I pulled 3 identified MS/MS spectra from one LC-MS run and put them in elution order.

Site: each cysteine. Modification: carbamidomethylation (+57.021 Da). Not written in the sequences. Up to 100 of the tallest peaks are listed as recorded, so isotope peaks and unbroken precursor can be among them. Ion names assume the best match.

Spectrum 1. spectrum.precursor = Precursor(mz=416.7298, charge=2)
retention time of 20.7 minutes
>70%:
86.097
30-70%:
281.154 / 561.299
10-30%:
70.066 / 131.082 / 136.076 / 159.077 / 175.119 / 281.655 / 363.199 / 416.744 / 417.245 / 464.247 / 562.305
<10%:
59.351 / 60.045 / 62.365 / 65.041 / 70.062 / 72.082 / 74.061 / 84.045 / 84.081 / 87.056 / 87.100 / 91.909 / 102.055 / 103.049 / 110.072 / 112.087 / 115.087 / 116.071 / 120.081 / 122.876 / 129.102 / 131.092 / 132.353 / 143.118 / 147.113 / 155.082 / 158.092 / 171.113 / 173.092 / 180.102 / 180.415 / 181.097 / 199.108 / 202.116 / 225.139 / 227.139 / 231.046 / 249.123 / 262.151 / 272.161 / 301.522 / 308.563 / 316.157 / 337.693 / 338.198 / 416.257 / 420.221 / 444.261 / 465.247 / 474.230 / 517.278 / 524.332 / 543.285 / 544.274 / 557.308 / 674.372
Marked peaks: 175.119 -> y1 +R, 262.151 -> y2 +S, 363.199 -> y3 +T, 464.247 -> y4 +T, 561.299 -> y5 +P, 281.154 -> y5 2+, 337.693 -> y6 2+ +L, 159.077 -> b2 +SA, 272.161 -> b3 +L, 158.092 -> y1-NH3, 543.285 -> y5-H2O, 544.274 -> y5-NH3, 60.045 -> a1, 131.082 -> a2, 171.113 -> internal-PT-CO, 181.097 -> internal-PT-H2O, 199.108 -> internal-PT, 70.066 -> immonium P, 74.061 -> immonium T, 86.097 -> immonium L/I, 112.087 -> immonium R-NH3, 87.100 -> immonium L/I isotope, 281.655 -> y5 2+ isotope, 465.247 -> y4 isotope, 562.305 -> y5 isotope
Putative IDs: {"SALPTTSR": 0.99}
PTMs: none
Cleavages seen: 6 of 7

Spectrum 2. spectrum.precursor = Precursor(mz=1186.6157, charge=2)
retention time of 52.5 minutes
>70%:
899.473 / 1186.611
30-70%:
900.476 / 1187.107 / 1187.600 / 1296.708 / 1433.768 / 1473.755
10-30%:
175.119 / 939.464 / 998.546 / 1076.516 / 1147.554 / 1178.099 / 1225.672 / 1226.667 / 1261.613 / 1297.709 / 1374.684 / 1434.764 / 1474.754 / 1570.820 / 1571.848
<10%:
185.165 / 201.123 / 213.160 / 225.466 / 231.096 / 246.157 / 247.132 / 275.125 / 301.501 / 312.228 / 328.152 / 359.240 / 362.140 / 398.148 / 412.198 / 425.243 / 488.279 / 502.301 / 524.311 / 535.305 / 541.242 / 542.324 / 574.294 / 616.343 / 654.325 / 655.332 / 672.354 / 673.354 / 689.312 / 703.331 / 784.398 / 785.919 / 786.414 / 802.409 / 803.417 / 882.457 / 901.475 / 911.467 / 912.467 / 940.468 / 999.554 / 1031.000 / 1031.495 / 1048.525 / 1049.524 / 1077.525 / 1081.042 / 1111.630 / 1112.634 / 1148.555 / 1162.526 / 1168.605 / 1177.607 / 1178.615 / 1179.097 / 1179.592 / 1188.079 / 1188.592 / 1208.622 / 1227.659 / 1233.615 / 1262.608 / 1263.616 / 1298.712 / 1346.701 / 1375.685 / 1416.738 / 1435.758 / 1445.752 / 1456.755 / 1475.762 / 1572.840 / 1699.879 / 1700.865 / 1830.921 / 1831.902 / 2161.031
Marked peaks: 175.119 -> y1 +R, 246.157 -> y2 +A, 359.240 -> y3 +L, 488.279 -> y4 +E, 616.343 -> y5 +Q, 899.473 -> y7 +PW, 998.546 -> y8 +V, 1111.630 -> y9 +L, 1225.672 -> y10 +N, 1296.708 -> y11 +A, 1433.768 -> y12 +H, 1699.879 -> y14 +EH, 1830.921 -> y15 +M, 1031.000 -> y17 2+ +TE, 213.160 -> b2 +IV, 312.228 -> b3 +V, 542.324 -> b5 +TE, 673.354 -> b6 +M, 802.409 -> b7 +E, 939.464 -> b8 +H, 1076.516 -> b9 +H, 1147.554 -> b10 +A, 1261.613 -> b11 +N, 1374.684 -> b12 +L, 1473.755 -> b13 +V, 1570.820 -> b14 +P, 785.919 -> b14 2+, 882.457 -> y7-NH3, 1416.738 -> y12-NH3, 524.311 -> b5-H2O, 784.398 -> b7-H2O, 185.165 -> a2, 911.467 -> a8, 1048.525 -> a9, 1233.615 -> a11, 1346.701 -> a12, 1445.752 -> a13, 1177.607 -> p-H2O 2+, 1178.099 -> p-NH3 2+, 1186.611 -> p 2+, 201.123 -> internal-VT, 231.096 -> internal-TE, 247.132 -> internal-HH-CO, 275.125 -> internal-HH, 362.140 -> internal-TEM, 398.148 -> internal-MEH, 412.198 -> internal-PWQ, 541.242 -> internal-PWQE, 654.325 -> internal-PWQEL, 803.417 -> b7 isotope, 900.476 -> y7 isotope, 901.475 -> y7 2nd isotope, 912.467 -> a8 isotope, 940.468 -> b8 isotope, 999.554 -> y8 isotope, 1031.495 -> y17 2+ isotope, 1049.524 -> a9 isotope, 1077.525 -> b9 isotope, 1112.634 -> y9 isotope, 1148.555 -> b10 isotope, 1187.107 -> p 2+ isotope, 1187.600 -> p 2+ 2nd isotope, 1226.667 -> y10 isotope, 1262.608 -> b11 isotope, 1263.616 -> b11 2nd isotope, 1297.709 -> y11 isotope, 1298.712 -> y11 2nd isotope, 1375.685 -> b12 isotope, 1434.764 -> y12 isotope, 1435.758 -> y12 2nd isotope, 1474.754 -> b13 isotope, 1475.762 -> b13 2nd isotope
Putative IDs: {"IVVTEMEHHANLVPWQELAR": 0.99}
PTMs: none
Cleavages seen: 17 of 19

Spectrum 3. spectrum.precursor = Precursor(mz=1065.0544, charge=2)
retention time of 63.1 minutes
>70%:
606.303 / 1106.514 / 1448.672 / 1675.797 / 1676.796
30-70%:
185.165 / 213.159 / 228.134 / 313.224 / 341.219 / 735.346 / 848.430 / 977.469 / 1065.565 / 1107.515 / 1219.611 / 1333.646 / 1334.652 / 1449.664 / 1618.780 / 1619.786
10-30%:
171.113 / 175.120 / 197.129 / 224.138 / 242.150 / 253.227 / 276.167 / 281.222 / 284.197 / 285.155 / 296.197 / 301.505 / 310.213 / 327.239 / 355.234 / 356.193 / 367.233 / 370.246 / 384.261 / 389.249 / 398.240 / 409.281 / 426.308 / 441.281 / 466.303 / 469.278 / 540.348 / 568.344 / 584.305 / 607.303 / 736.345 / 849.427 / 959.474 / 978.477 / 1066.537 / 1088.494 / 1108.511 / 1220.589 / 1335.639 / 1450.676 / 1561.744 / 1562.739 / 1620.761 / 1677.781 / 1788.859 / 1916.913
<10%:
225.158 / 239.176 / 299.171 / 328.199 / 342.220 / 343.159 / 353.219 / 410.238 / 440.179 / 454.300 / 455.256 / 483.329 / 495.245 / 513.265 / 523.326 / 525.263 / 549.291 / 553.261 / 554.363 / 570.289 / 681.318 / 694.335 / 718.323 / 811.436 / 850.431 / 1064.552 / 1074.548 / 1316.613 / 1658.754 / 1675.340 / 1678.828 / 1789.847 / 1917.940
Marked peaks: 175.120 -> y1 +R, 276.167 -> y2 +T, 389.249 -> y3 +I, 549.291 -> y4 +C, 606.303 -> y5 +G, 735.346 -> y6 +E, 848.430 -> y7 +I, 977.469 -> y8 +E, 1106.514 -> y9 +E, 1219.611 -> y10 +I, 1333.646 -> y11 +N, 1448.672 -> y12 +D, 1561.744 -> y13 +I, 1618.780 -> y14 +G, 1675.797 -> y15 +G, 1788.859 -> y16 +L, 1916.913 -> y18 +AG, 213.159 -> b2 +IV, 284.197 -> b3 +A, 341.219 -> b4 +G, 454.300 -> b5 +L, 568.344 -> b7 +GG, 718.323 -> y6-NH3, 959.474 -> y8-H2O, 1088.494 -> y9-H2O, 1316.613 -> y11-NH3, 1658.754 -> y15-NH3, 185.165 -> a2, 313.224 -> a4, 426.308 -> a5, 540.348 -> a7, 171.113 -> internal-VA, 228.134 -> internal-NI, 242.150 -> internal-AGL, 285.155 -> internal-GLGG, 299.171 -> internal-AGLG, 343.159 -> internal-IDN, 342.220 -> b4 isotope, 607.303 -> y5 isotope, 736.345 -> y6 isotope, 849.427 -> y7 isotope, 850.431 -> y7 2nd isotope, 978.477 -> y8 isotope, 1107.515 -> y9 isotope, 1108.511 -> y9 2nd isotope, 1334.652 -> y11 isotope, 1449.664 -> y12 isotope, 1450.676 -> y12 2nd isotope, 1562.739 -> y13 isotope, 1619.786 -> y14 isotope, 1676.796 -> y15 isotope, 1789.847 -> y16 isotope
Putative IDs: {"IVAGLGGIDNIEEIEGCITR": 0.99}
PTMs: only the fixed ones
Cleavages seen: 18 of 19

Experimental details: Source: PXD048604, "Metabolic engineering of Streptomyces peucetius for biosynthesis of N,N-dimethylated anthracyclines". Taxonomy: Streptomyces peucetius subsp. caesius. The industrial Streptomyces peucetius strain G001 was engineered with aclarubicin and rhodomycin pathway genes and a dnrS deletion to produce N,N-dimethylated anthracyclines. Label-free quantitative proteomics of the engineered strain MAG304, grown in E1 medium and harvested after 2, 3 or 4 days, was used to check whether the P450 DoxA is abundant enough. Digestion: trypsin. Instrument used: Q Exactive HF. Fragmentation used: HCD.